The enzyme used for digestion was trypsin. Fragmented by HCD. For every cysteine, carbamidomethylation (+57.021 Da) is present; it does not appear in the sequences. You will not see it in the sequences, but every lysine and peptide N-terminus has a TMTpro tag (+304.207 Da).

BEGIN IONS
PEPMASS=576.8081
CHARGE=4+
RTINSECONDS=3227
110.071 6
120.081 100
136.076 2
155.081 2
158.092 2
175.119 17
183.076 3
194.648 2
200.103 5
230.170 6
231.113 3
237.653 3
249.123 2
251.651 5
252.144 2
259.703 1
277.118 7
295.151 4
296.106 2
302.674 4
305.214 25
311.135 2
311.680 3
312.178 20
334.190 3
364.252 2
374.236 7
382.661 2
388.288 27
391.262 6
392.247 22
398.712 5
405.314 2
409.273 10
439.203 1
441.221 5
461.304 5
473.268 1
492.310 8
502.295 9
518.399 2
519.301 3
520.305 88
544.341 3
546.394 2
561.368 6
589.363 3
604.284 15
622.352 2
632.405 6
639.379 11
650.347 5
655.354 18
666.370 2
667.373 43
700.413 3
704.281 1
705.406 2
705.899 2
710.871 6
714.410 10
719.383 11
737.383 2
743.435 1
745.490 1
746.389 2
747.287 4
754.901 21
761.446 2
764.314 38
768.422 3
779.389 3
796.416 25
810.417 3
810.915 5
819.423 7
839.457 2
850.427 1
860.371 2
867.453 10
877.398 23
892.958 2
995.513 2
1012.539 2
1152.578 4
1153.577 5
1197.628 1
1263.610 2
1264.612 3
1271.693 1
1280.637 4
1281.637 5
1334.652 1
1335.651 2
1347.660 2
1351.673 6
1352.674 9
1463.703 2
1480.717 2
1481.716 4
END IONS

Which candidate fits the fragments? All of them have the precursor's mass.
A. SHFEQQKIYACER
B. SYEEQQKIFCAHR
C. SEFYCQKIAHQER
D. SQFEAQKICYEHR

The answer is D.

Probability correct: 0.99
Assigned peaks: 110.071 is immonium H, 120.081 is immonium F, 136.076 is immonium Y, 158.092 is y1-NH3, 175.119 is y1, 200.103 is int AQ, 249.123 is int FE-CO, 277.118 is int FE, 295.151 is y2-NH3, 305.214 is tag ion, 312.178 is y2, 364.252 is a1, 382.661 is y5²⁺, 392.247 is b1, 439.203 is y6²⁺, 441.221 is y3, 492.310 is a2, 502.295 is b2-H2O, 518.399 is int KI-CO, 520.305 is b2, 546.394 is int KI, 561.368 is int QK, 604.284 is y4, 632.405 is int AQK, 639.379 is a3, 650.347 is b3-NH3, 655.354 is y7²⁺, 667.373 is b3, 705.406 is b7-H2O²⁺, 705.899 is b7-NH3²⁺, 710.871 is y8-NH3²⁺, 714.410 is b7²⁺, 719.383 is y8²⁺, 745.490 is int AQKI, 746.389 is y9-NH3²⁺, 747.287 is y5-NH3, 754.901 is y9²⁺, 761.446 is int EAQK, 764.314 is y5, 768.422 is a4, 779.389 is b4-NH3, 796.416 is b4, 810.417 is y10-H2O²⁺, 810.915 is y10-NH3²⁺, 819.423 is y10²⁺, 839.457 is a5, 850.427 is b5-NH3, 860.371 is y6-NH3, 867.453 is b5, 877.398 is y6, 892.958 is y11²⁺, 995.513 is b6